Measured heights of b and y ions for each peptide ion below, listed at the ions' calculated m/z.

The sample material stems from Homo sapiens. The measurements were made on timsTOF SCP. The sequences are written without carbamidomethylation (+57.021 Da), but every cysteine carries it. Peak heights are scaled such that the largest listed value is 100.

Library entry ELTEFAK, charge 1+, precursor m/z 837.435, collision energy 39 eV
344.1816;79.6 b3
365.2183;78.5 y3
473.2242;65.3 b4
494.2609;44.3 y4
595.3086;68.3 y5
620.2926;100.0 b5
691.3297;69.5 b6
708.3926;53.3 y6

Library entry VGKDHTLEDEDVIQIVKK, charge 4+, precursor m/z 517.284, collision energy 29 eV
319.6665;37.7 b6^2+
374.2762;39.6 y3
440.7298;78.6 b8^2+
487.3603;57.1 y4
498.2433;68.8 b9^2+
536.3240;59.7 y9^2+
537.2780;31.2 b5
562.7646;55.2 b10^2+
615.4188;52.0 y5
620.2780;100.0 b11^2+
638.3256;39.0 b6
726.3542;37.7 b13^2+
728.5029;5.8 y6
880.4523;45.5 b8

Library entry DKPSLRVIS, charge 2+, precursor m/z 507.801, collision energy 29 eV
474.3035;38.6 y4
587.3875;37.4 y5
674.4196;33.6 y6
771.4723;100.0 y7
796.4676;49.8 b7